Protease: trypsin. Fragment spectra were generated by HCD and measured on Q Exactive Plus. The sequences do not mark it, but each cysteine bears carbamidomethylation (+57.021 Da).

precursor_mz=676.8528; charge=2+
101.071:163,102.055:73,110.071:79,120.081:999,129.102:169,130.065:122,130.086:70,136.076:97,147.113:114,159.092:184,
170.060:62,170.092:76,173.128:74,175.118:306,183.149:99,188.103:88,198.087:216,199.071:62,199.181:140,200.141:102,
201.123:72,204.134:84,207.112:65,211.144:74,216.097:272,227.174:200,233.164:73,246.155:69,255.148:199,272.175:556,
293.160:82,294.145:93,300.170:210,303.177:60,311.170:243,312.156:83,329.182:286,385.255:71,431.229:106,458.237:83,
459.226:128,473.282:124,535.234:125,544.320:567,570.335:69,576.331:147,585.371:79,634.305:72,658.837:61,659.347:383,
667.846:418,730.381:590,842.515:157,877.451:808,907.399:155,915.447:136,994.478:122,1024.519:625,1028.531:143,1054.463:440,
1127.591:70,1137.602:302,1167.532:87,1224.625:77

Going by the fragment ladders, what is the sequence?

In neutral form, the 2+ precursor at m/z 676.8528 has a mass of 1351.691 Da.

y ions read from the C-terminal end; the starting point is water plus a proton (19.018):
y1 175.118: +156.100 = R
y2 303.177: +128.059 = Q
y4 473.282: +170.105 = a gap that may be A + V, or G + L/I (this step gives no order)
y5 544.320: +71.038 = A
y6 659.347: +115.027 = D
y7 730.381: +71.034 = A
y8 877.451: +147.070 = F
y9 1024.519: +147.068 = F
y10 1137.602: +113.083 = L/I
y11 1224.625: +87.023 = S
How far from the last y ion to MH+? 128.07 = Q

With a proton (1.007) as the starting point, the b ladder from the N-terminus reads:
b2 216.097: +215.090 = a gap that may be N + T, or Q + S (this step gives no order)
b3 329.182: +113.085 = L/I

Putting the steps together: QSLFFADA[gap 170.105]QR. This is not a full sequence. I and L are not distinguished.

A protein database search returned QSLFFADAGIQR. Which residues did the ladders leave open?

170.105: GI, 170.106 by calculation
The peptide's calculated mass is 1351.688 Da.

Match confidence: confident
Ions assigned: a1+ at 101.07 | F immonium at 120.08 | internal-SL-CO at 173.13 | y1+ at 175.12 | a2+ at 188.10 | b2-H2O+ at 198.09 | b2-NH3+ at 199.07 | internal-SL at 201.12 | b2+ at 216.10 | y2+ at 303.18 | b3-H2O+ at 311.17 | b3-NH3+ at 312.16 | b3+ at 329.18 | b4-H2O+ at 458.24 | b4-NH3+ at 459.23 | y4+ at 473.28 | y5+ at 544.32 | y6+ at 659.35 | p-H2O++ at 667.85 | y7+ at 730.38 | y8+ at 877.45 | y9+ at 1024.52 | y10+ at 1137.60 | y11+ at 1224.63
Probable co-eluting peptide: WLFGSEVTDDGK (2+), giving y1+ at 147.11 | y2+ at 204.13 | b2+ at 300.17 | y5+ at 535.23 | y6+ at 634.31 | y9+ at 907.40 | y10+ at 1054.46